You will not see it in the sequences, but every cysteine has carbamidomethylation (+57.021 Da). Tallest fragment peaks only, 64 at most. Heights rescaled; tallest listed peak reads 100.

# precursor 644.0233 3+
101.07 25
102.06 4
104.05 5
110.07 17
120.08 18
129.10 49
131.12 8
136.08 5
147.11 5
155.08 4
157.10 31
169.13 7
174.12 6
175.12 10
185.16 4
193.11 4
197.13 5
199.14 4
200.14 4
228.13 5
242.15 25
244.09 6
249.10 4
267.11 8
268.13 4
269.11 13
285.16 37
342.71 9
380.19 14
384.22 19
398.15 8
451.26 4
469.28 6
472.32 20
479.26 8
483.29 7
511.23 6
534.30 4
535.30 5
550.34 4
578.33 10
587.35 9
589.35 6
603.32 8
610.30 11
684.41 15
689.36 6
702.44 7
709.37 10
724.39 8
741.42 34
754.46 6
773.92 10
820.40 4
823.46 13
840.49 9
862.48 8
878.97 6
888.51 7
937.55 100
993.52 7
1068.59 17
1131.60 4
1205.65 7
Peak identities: y_1 +R 175.12; y_4 +AIL 472.32; y_5 +D 587.35; y_6 +P 684.41; y_6++ 342.71; y_7 +G 741.42; y_8 +V 840.49; y_9 +P 937.55; y_9++ 469.28; y_10 +M 1068.59; y_11 +H 1205.65; y_11++ 603.32; y_13++ +LE 724.39; y_14++ +V 773.92; y_15++ +V 823.46; b_1 +[Carbamyl]-L 157.10; b_2 +Q 285.16; b_3 +V 384.22; b_4 +V 483.29; b_7 +LEH 862.48; b_8 +M 993.52; y_16-NH3++ 878.97; b_2-NH3 268.13; a_1 129.10; GP internal 155.08; PV-CO internal 169.13; PV internal 197.13; VV internal 199.14; QV-CO internal 200.14; QV internal 228.13; EH-H2O internal 249.10; EH internal 267.11; HM internal 269.11; LEH internal 380.19; EHM internal 398.15; VLEH internal 479.26; LEHM internal 511.23; imm(Q) 101.07; imm(E) 102.06; imm(M) 104.05; imm(H) 110.07
Proposed peptide: [Carbamyl]-LQVVLEHMPVGPDAILR [99%]
Mods: carbamylation on the N-terminus
Molecular formula: C86H144N24O24S
Precursor mass error: -1.3 ppm
Explained intensity: 78%
Bonds covered: 13 of 16
Source protein: Large proline-rich protein BAG6 (BAG6, P46379)
Order taken from the database: L5-E6, A14-L16

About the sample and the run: The specimen is from Homo sapiens. Sample conditions: material: cell line; strain: SNU119. The digest was prepared with trypsin. Spectra were acquired by HCD fragmentation.